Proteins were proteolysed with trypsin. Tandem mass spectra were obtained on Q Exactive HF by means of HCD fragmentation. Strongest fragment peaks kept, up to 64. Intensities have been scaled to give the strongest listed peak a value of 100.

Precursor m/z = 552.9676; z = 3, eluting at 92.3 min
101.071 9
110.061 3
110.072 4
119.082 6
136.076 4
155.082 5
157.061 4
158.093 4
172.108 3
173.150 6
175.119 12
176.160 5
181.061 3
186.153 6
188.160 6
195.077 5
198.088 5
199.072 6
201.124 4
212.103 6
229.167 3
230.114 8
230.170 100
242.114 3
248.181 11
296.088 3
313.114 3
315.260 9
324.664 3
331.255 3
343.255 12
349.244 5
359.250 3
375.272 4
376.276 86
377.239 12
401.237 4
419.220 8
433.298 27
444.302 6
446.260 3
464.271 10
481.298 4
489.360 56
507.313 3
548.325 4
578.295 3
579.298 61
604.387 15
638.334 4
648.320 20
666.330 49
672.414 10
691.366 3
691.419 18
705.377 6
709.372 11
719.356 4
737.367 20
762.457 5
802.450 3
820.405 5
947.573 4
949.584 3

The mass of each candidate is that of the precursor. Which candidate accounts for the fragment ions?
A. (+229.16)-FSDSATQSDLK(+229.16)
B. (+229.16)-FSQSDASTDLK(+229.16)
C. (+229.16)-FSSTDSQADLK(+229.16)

Answer: A, (+229.16)-FSDSATQSDLK(+229.16).

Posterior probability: 0.99
Fragment annotation: immonium Q = 101.071 | int(TQ-H2O) = 212.103 | int(TQ) = 230.114 | tag ion = 230.170 | a(1) = 349.244 | y(1)-NH3 = 359.250 | y(1) = 376.276 | b(1) = 377.239 | y(5)-H2O(2+) = 401.237 | b(2)-H2O = 446.260 | b(2) = 464.271 | y(2) = 489.360 | b(3) = 579.298 | y(3) = 604.387 | a(4) = 638.334 | b(4)-H2O = 648.320 | b(4) = 666.330 | y(4) = 691.419 | a(5) = 709.372 | b(5)-H2O = 719.356 | b(5) = 737.367 | y(5)-NH3 = 802.450 | b(6)-H2O = 820.405